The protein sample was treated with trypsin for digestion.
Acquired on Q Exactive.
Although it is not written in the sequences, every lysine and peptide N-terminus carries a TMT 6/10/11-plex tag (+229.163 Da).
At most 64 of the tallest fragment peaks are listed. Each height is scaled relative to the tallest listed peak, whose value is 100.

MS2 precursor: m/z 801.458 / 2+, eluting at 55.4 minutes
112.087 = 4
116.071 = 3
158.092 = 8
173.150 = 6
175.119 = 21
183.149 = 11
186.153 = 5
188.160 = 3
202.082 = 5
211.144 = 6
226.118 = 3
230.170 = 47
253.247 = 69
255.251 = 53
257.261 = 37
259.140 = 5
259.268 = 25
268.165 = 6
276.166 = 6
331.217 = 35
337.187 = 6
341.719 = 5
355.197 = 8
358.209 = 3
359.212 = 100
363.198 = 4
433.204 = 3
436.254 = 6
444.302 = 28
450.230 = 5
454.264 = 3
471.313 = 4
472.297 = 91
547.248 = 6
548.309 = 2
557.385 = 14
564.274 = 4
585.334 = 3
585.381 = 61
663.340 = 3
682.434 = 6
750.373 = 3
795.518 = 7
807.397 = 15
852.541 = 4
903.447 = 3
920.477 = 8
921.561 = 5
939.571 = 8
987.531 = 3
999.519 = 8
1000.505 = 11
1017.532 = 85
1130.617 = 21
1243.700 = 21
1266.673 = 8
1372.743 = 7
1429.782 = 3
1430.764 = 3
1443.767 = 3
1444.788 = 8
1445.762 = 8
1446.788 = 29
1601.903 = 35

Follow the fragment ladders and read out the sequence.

Precursor: m/z 801.458; charge: 2+; neutral mass: 1600.901 Da.

The y series is read from the C-terminus and starts from water plus a proton (19.018):
y1 175.119: +156.101 = R
y2 276.166: +101.047 = T
y3 363.198: +87.032 = S
y4 450.230: +87.032 = S
y5 564.274: +114.044 = N
y6 663.340: +99.066 = V
y7 750.373: +87.033 = S
y8 807.397: +57.024 = G
y9 920.477: +113.080 = L/I
y10 1017.532: +97.055 = P
y11 1130.617: +113.085 = L/I
y12 1243.700: +113.083 = L/I
Delta mass, final y ion to intact peptide (MH+): 358.21 = E with the terminal +229.16

b ions, from the N-terminus, starting at a proton (1.007):
b1 359.212: +358.205 = E with the terminal +229.16
b2 472.297: +113.085 = L/I
b3 585.381: +113.084 = L/I
b4 682.434: +97.053 = P
b5 795.518: +113.084 = L/I
b6 852.541: +57.023 = G
b7 939.571: +87.030 = S

The matching sequence is ELLPIGSVNSSTR, which has a calculated mass of 1600.899 Da. The masses do not tell L from I, so that choice is not read from the ladders.

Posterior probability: 99%
Fragment assignments:
imm R-NH3 112.087
y1-NH3+ 158.092
y1+ 175.119
int LP-CO 183.149
int NS 202.082
int LP 211.144
cleaved tag 230.170
y2-NH3+ 259.140
int PIG 268.165
y2+ 276.166
a1+ 331.217
int PIGS 355.197
b1+ 359.212
y3+ 363.198
y4-NH3+ 433.204
a2+ 444.302
y4+ 450.230
int PIGSV 454.264
b2+ 472.297
y5-NH3+ 547.248
a3+ 557.385
y5+ 564.274
b3+ 585.381
y6+ 663.340
b4+ 682.434
y7+ 750.373
b5+ 795.518
y8+ 807.397
b6+ 852.541
y9-NH3+ 903.447
y9+ 920.477
b7-H2O+ 921.561
b7+ 939.571
y10-H2O+ 999.519
y10-NH3+ 1000.505
y10+ 1017.532
y11+ 1130.617
y12+ 1243.700
parent+ 1601.903